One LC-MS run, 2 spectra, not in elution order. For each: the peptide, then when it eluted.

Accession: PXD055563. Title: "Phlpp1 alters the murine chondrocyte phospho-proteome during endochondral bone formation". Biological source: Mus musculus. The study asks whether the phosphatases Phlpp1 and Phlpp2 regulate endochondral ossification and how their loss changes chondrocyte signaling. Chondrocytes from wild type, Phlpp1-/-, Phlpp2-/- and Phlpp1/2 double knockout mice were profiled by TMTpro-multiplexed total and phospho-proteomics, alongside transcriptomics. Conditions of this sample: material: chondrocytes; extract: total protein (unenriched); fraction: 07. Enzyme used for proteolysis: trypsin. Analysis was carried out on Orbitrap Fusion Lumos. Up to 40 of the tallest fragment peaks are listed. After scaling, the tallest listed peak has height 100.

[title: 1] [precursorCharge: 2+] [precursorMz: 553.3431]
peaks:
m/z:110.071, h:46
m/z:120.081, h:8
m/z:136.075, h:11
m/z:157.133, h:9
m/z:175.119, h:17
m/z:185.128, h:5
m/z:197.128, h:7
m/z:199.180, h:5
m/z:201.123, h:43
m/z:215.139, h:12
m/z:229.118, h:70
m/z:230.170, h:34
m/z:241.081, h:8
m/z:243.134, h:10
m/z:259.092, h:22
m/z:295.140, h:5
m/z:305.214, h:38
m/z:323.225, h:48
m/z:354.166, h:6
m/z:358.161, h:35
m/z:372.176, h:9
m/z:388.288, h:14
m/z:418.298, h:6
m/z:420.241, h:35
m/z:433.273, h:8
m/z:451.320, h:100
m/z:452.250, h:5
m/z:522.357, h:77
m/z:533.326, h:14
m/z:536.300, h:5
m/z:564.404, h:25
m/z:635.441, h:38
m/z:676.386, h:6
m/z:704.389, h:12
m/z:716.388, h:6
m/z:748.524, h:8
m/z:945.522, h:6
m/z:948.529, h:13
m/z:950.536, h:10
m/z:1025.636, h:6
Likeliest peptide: VEEILAK[+304.2071] - fairly confident
Fragment matches:
451.32  y1
522.36  y2
635.44  y3
748.52  y4
229.12  b2
358.16  b3
201.12  a2
157.13  int(LA-CO)
185.13  int(LA)
215.14  int(EI-CO)
241.08  int(EE-H2O)
243.13  int(EI)
259.09  int(EE)
354.17  int(EEI-H2O)
372.18  int(EEI)
305.21  cleaved tag
Retention time: 60.3 min

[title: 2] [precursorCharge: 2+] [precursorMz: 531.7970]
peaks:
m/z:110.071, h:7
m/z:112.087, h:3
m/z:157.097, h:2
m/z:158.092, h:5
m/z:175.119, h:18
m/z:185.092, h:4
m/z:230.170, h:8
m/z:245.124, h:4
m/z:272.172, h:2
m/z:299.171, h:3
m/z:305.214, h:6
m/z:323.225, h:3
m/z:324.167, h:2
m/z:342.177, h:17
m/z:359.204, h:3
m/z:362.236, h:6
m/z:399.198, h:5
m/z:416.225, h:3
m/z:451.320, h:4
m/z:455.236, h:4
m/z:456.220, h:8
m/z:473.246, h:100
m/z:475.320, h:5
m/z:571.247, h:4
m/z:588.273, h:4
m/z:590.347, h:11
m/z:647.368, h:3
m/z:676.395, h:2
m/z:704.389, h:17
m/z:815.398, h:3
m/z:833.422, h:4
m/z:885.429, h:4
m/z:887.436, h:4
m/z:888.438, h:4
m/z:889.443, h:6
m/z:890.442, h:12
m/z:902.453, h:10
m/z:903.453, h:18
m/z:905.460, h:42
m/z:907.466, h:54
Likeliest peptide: [+304.2071]-GIN[+0.9840]GGPSR - confident
Fragment matches:
175.12  y1
359.20  y3
416.23  y4
473.25  y5
588.27  y6
362.24  b1
475.32  b2
590.35  b3
647.37  b4
704.39  b5
158.09  y1-NH3
245.12  y2-NH3
342.18  y3-NH3
399.20  y4-NH3
455.24  y5-H2O
456.22  y5-NH3
571.25  y6-NH3
676.40  a5
157.10  int(PS-CO)
185.09  int(PS)
112.09  Imm-R-NH3
305.21  cleaved tag
Retention time: 32.0 min